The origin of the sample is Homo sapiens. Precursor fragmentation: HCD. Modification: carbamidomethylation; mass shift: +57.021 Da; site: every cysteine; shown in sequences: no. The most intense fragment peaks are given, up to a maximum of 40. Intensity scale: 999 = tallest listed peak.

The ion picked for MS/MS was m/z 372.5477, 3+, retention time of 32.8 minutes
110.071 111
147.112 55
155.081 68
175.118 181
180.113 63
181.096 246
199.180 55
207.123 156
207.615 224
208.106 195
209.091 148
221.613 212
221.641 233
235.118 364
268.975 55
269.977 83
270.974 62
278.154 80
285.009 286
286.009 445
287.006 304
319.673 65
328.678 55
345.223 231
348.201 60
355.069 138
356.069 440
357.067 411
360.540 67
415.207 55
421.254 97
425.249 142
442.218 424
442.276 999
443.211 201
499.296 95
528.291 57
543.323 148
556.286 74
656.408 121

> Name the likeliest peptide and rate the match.
* QPPHLTPGIR - 0.99

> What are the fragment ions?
[(442.276, "y4"), (442.218, "b4-H2O"), (235.118, "internal PH"), (221.641, "y4^2+"), (345.223, "y3"), (221.613, "b4-H2O^2+"), (208.106, "b2-H2O"), (175.118, "y1"), (207.123, "internal PH-CO"), (543.323, "y5"), (209.091, "b2-NH3"), (425.249, "y4-NH3"), (656.408, "y6"), (110.071, "imm H"), (278.154, "b5-H2O^2+"), (556.286, "b5-NH3"), (155.081, "internal PG"), (348.201, "internal PHL"), (328.678, "b6-H2O^2+")]

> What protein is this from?
Phosphoserine phosphatase (PSPH, P78330), residues 83 to 92.

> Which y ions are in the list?
y1, y3, y4, y5 and y6.

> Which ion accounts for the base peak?
The ion y4 accounts for m/z 442.276: the last 4 residues (PGIR), charge 1+.